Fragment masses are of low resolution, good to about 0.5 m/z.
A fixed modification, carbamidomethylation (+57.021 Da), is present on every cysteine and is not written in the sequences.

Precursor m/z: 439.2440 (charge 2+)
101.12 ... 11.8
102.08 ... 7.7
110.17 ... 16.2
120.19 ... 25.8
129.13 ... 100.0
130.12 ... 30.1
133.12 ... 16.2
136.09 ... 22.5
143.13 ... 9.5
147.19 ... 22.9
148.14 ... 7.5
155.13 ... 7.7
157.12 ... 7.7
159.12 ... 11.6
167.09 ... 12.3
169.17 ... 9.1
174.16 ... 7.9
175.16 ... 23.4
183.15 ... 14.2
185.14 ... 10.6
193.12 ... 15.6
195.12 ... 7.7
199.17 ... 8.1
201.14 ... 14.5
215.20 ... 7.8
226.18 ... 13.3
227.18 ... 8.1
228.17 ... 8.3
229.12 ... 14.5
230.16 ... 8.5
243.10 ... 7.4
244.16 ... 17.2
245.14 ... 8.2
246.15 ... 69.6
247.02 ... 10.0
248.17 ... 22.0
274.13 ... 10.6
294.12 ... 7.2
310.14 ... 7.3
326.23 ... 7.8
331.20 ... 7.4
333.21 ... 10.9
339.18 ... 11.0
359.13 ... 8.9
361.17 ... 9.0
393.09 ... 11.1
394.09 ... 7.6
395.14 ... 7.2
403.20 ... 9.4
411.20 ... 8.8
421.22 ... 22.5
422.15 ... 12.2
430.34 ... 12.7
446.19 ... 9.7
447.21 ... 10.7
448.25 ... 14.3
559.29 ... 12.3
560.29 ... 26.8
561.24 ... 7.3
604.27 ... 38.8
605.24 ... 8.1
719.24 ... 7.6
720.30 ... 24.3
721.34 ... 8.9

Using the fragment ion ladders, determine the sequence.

Since the precursor at m/z 439.2440 has charge 2+, its neutral mass is 876.473 Da.

Series: y; read from: C-terminus; start: water plus a proton (19.018):
y1 147.19: +128.17 = K/Q
y2 248.17: +100.98 = T
y3 361.17: +113.00 = L/I
y4 448.25: +87.08 = S
y? 604.27: +156.02 = possibly R, or G + V
MH+ minus the last y ion: 273.21 = possibly C(+57.02) + L/I, or S + W

b-ion series, N-terminus onward, starting at 1.007 (a proton):
b2 274.13: +273.12 = possibly C(+57.02) + L/I, or S + W
b3 331.20: +57.07 = G

The complement of y 448.25 lies 99.04 from b 331.20: V

Partial sequence: {273.12}GVSLT(K/Q). I and L are not distinguished.

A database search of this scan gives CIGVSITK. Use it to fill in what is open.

C[Carbamidomethyl]I accounts for the 273.12 gap (calc. 273.115).
The peptide's calculated mass is 876.474 Da.

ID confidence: very strong
Assignments: {"y1": 147.19, "y2": 248.17, "y3": 361.17, "y4": 448.25, "y6": 604.27, "b2": 274.13, "b3": 331.20, "y1-H2O": 129.13, "a1": 133.12, "a2": 246.15, "y6 13C": 605.24}